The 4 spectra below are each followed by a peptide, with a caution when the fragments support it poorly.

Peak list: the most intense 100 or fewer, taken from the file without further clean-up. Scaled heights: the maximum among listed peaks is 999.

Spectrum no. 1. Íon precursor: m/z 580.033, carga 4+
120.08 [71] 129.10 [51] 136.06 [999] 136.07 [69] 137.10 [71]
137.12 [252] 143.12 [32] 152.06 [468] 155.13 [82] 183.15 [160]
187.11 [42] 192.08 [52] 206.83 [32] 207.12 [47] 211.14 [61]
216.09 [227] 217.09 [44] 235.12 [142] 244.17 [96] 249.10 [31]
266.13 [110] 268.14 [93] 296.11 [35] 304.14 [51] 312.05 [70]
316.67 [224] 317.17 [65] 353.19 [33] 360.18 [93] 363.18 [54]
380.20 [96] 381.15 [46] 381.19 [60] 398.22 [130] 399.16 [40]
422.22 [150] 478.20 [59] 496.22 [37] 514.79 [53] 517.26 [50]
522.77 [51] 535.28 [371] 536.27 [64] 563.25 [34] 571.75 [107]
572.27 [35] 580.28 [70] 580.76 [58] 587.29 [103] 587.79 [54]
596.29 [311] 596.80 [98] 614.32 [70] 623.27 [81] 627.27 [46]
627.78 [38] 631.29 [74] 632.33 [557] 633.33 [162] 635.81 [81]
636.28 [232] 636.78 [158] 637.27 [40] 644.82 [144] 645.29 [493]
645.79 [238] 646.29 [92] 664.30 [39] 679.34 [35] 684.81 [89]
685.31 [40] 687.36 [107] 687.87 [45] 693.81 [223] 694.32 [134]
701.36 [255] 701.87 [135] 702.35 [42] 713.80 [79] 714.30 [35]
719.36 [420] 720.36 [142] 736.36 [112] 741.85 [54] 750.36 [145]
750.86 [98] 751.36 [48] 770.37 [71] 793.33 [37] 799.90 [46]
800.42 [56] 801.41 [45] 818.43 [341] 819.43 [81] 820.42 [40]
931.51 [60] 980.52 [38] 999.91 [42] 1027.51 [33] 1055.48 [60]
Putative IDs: {"K[+8.0142]SES[+79.9663]PFR[+10.0083]ETEPLVSPHQDK[+8.0142]": "90%"}
Fragment matches:
* 120.08 = imm(F)
* 137.12 = y1-H2O
* 155.13 = y1
* 183.15 = internal-PL-CO
* 187.11 = internal-VS
* 207.12 = b2-NH3
* 211.14 = internal-PL
* 217.09 = internal-SE
* 235.12 = internal-PH
* 266.13 = internal-HQ
* 268.14 = y4 2+
* 316.67 = y5 2+
* 317.17 = y5 2+ isotope
* 353.19 = b3
* 360.18 = y6 2+
* 363.18 = internal-PHQ
* 380.20 = y3-H2O
* 381.19 = y3-NH3
* 398.22 = y3
* 422.22 = b4-H3PO4
* 478.20 = internal-PHQD
* 514.79 = y9 2+
* 517.26 = y4-H2O
* 535.28 = y4
* 536.27 = y4 isotope
* 571.75 = b9-H2O 2+
* 596.29 = b10-H3PO4 2+
* 596.80 = b10-H3PO4 2+ isotope
* 614.32 = y5-H2O
* 632.33 = y5
* 633.33 = y5 isotope
* 636.28 = b10-H2O 2+
* 636.78 = b10-H2O 2+ isotope
* 637.27 = b10-H2O 2+ 2nd isotope
* 644.82 = b11-H3PO4 2+
* 645.29 = b10 2+
* 645.79 = b10 2+ isotope
* 646.29 = b10 2+ 2nd isotope
* 684.81 = b11-H2O 2+
* 685.31 = b11-H2O 2+ isotope
* 693.81 = b11 2+
* 694.32 = b11 2+ isotope
* 701.36 = y6-H2O
* 719.36 = y6
* 720.36 = y6 isotope
* 741.85 = b12-NH3 2+
* 750.36 = b12 2+
* 750.86 = b12 2+ isotope
* 751.36 = b12 2+ 2nd isotope
* 770.37 = internal-PFR[+10.0083]ETE
* 799.90 = b13 2+
* 800.42 = y7-H2O
* 801.41 = y7-H2O isotope
* 818.43 = y7
* 819.43 = y7 isotope
* 820.42 = y7 2nd isotope
* 931.51 = y8

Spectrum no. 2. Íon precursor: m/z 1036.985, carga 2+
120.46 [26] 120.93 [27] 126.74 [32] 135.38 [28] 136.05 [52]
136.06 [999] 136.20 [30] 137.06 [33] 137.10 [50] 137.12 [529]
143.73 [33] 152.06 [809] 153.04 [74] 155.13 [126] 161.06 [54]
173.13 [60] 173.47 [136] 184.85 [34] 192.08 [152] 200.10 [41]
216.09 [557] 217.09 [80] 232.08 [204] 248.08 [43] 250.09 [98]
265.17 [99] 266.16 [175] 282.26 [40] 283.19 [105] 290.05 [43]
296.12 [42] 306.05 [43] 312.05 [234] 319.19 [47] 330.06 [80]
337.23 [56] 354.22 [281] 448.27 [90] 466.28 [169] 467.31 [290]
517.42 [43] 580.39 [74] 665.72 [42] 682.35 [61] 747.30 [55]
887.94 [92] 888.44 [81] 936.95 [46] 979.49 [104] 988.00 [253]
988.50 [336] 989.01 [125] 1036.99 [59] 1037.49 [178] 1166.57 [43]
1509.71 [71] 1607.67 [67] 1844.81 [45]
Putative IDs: {"SLK[+8.0142]ESEQES[+79.9663]EEEILAQK[+8.0142]": "95%"}
Fragment matches:
* 137.12 = y1-H2O
* 155.13 = y1
* 173.13 = a2
* 265.17 = y2-H2O
* 266.16 = y2-NH3
* 283.19 = y2
* 337.23 = b3
* 354.22 = y3
* 448.27 = b4-H2O
* 466.28 = b4
* 467.31 = y4
* 580.39 = y5
* 682.35 = b6
* 747.30 = b12 2+
* 887.94 = y15-H3PO4 2+
* 888.44 = y15-H3PO4 2+ isotope
* 988.00 = prec-H3PO4 2+
* 988.50 = prec-H3PO4 2+ isotope
* 989.01 = prec-H3PO4 2+ 2nd isotope
* 1036.99 = prec 2+
* 1509.71 = y13-H3PO4

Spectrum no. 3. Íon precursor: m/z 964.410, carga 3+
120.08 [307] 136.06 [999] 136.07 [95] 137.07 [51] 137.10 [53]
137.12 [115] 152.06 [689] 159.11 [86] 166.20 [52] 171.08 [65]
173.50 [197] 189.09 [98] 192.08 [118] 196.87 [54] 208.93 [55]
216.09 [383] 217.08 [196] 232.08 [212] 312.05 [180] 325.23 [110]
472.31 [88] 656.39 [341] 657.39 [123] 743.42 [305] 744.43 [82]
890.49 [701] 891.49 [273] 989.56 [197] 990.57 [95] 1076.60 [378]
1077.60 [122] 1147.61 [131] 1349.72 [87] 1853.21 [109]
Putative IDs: none found

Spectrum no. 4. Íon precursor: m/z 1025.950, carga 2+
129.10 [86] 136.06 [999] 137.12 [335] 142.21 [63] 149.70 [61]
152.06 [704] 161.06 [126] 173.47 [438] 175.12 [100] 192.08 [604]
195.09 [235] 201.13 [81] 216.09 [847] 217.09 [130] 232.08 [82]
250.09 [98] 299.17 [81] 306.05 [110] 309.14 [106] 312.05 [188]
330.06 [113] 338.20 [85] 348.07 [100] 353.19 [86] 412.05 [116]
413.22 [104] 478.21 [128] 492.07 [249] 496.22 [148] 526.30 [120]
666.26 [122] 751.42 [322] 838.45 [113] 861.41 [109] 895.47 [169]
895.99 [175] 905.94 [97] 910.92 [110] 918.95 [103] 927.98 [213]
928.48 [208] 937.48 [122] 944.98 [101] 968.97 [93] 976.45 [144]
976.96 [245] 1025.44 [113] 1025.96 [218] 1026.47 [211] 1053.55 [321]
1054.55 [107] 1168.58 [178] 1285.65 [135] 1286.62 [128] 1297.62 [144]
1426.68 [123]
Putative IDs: {"DDK[+8.0142]EEEEDGTGSPQLNNR[+10.0083]": "99%"}
Fragment matches:
* 299.17 = y2
* 413.22 = y3
* 478.21 = b4-H2O
* 496.22 = b4
* 526.30 = y4
* 751.42 = y6
* 838.45 = y7
* 895.47 = y8
* 910.92 = y16 2+
* 1025.96 = prec 2+
* 1026.47 = prec 2+ isotope
* 1053.55 = y10
* 1054.55 = y10 isotope
* 1168.58 = y11
* 1297.62 = y12
* 1426.68 = y13

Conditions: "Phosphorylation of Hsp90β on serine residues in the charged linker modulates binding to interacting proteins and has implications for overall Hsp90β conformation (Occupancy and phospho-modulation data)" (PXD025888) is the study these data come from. The origin of the sample is Homo sapiens. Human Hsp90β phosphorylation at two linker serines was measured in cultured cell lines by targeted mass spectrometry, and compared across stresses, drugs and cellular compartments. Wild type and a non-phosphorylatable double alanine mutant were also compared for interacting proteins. Hsp90β immunopurified, SDS-PAGE, trypsin/LysC digestion, SILAC heavy reference mixed 1:1; or miST digestion with TiO2 phosphopeptide enrichment. Orbitrap Fusion, nanoLC C18, PRM or DDA. MS used: Orbitrap Fusion.